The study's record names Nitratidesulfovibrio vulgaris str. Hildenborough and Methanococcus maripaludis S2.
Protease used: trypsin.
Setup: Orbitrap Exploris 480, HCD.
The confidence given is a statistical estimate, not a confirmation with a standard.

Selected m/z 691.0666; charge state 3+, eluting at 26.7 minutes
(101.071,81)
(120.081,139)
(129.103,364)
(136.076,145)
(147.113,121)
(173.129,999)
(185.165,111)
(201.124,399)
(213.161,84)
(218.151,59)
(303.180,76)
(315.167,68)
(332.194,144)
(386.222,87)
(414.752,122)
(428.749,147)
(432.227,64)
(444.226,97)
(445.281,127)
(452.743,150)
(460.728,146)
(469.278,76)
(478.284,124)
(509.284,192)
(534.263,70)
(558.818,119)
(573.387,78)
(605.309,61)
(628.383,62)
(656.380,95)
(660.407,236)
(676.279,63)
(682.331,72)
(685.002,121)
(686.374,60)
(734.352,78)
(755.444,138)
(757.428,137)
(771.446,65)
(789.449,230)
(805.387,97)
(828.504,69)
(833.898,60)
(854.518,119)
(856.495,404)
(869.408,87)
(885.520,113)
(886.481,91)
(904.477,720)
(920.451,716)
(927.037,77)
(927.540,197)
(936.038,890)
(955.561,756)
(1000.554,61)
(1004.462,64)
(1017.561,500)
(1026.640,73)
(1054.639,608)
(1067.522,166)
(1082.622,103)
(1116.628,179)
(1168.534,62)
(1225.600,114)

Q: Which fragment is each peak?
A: 147.113 y1 | 218.151 y2 | 332.194 y3 | 445.281 y4 | 660.407 y6 | 789.449 y7 | 904.477 y8 | 452.743 y8++ | 1017.561 y9 | 509.284 y9++ | 1116.628 y10 | 558.818 y10++ | 885.520 y16++ | 936.038 y17++ | 201.124 b2 | 757.428 b7 | 856.495 b8 | 428.749 b8++ | 955.561 b9 | 478.284 b9++ | 1054.639 b10 | 129.103 y1-H2O | 315.167 y3-NH3 | 771.446 y7-H2O | 386.222 y7-H2O++ | 444.226 y8-NH3++ | 927.037 y17-H2O++ | 469.278 b9-H2O++ | 173.129 a2 | 1026.640 a10 | 185.165 int VI-CO | 213.161 int VI

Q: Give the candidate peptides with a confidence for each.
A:
1. TVTAIRDVVVIDESKINAK | very strong

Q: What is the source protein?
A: PRC-barrel domain-containing protein (MMP0916, Q6LYS2, Methanococcus maripaludis), residues 63 to 81.

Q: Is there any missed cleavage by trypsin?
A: It contains 2, located after R6 and K15.

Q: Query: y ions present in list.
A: y1, y2, y3, y4, y6, y7, y8, y9, y10, y16 and y17.

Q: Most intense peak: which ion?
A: The ion a2 accounts for m/z 173.129: the first 2 residues (TV), charge 1+, minus CO.